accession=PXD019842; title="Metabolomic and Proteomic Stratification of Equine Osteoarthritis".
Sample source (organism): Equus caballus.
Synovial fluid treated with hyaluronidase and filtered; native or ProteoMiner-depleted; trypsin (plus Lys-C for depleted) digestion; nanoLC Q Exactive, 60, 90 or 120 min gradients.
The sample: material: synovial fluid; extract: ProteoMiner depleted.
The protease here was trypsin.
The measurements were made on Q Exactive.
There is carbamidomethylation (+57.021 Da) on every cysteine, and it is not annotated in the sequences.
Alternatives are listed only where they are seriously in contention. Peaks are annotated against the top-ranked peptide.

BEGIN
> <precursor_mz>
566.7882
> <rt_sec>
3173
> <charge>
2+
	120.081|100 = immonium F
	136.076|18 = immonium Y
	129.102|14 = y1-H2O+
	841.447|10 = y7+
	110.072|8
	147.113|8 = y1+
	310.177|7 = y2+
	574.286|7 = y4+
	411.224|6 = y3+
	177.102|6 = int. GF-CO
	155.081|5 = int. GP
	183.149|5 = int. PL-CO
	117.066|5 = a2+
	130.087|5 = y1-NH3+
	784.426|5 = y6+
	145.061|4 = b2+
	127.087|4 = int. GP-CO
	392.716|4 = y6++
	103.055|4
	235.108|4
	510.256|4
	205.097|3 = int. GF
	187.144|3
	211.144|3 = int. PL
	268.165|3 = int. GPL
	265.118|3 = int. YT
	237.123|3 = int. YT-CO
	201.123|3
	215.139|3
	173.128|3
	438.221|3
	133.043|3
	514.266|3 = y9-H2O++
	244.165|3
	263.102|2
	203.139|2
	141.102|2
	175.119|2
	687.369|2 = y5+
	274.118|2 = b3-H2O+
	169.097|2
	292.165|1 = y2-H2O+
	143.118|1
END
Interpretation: SGFGPLYTYK
Probability correct: 99%
Elemental formula: C55H77N11O15; Share of listed intensity explained: 82%; Cleavages seen: 8 of 9; From protein: Complement component 4 binding protein alpha (C4BPA, A0A3Q2HVB6); Protein positions: 369-378; Taxon: Equus caballus; Measured neutral mass: 1131.562 Da; Termini: one end was not made by the enzyme